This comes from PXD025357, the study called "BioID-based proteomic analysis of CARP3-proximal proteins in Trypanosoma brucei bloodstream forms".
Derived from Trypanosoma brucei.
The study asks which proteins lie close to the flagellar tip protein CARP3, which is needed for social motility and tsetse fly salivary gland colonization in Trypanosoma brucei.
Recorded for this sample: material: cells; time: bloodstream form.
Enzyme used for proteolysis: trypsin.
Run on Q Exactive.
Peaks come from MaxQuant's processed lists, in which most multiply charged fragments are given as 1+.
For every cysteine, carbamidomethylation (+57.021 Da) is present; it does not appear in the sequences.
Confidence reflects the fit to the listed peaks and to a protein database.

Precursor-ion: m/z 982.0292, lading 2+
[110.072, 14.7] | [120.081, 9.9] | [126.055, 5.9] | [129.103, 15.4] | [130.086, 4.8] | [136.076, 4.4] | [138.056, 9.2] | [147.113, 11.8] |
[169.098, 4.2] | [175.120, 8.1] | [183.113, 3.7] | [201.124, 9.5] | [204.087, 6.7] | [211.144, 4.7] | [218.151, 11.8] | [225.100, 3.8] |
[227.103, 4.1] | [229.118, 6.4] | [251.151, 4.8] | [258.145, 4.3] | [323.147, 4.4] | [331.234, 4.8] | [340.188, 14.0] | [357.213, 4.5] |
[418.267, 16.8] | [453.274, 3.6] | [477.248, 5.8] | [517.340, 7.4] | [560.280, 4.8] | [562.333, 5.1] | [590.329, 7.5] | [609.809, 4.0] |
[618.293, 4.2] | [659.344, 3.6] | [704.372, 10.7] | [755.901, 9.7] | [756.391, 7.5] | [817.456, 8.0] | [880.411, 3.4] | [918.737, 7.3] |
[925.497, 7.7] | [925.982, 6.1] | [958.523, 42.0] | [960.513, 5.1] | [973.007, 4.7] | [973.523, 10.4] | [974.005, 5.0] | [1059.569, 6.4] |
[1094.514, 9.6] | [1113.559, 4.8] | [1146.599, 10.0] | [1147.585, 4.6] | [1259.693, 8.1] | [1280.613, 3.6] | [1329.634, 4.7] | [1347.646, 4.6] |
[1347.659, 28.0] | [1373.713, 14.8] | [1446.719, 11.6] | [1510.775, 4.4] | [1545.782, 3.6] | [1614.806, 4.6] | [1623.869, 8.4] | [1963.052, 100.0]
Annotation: y1 at 147.113 | y2 at 218.151 | y3 at 331.234 | y4 at 418.267 | y5 at 517.340 | y10 at 1059.569 | y11 at 1146.599 | y12 at 1259.693 | y13 at 1373.713 | y14 at 1510.775 | y14 2+ at 755.901 | y15 at 1623.869 | y17 2+ at 925.497 | b2 at 211.144 | b3 at 340.188 | b4 at 453.274 | b5 at 590.329 | b6 at 704.372 | b7 at 817.456 | b11 2+ at 609.809 | b12 at 1347.659 | b13 at 1446.719 | b14 at 1545.782 | y1-H2O at 129.103 | y1-NH3 at 130.086 | y2-NH3 at 201.124 | b12-H2O at 1329.634 | b15-H2O at 1614.806 | a5 at 562.333 | parent-H2O 2+ at 973.007 | parent-NH3 2+ at 973.523 | parent at 1963.052 | int. PE at 227.103 | int. EV at 229.118 | int. LH at 251.151 | int. PELH at 477.248 | imm H at 110.072
Best match: LPELHNLSEANEVVSLAK (secure, 99%)
Elemental formula: C86H143N23O29 | Monoisotopic mass: 1962.0422 Da | Error: +0.8 ppm | Bonds covered: 15 of 17 | Source protein: Ubiquitin-like 1-activating enzyme E1A (Tb09.211.3610, Q38DE8) | Position in protein: 391-408 | Residues whose order the peaks leave open: E9-N11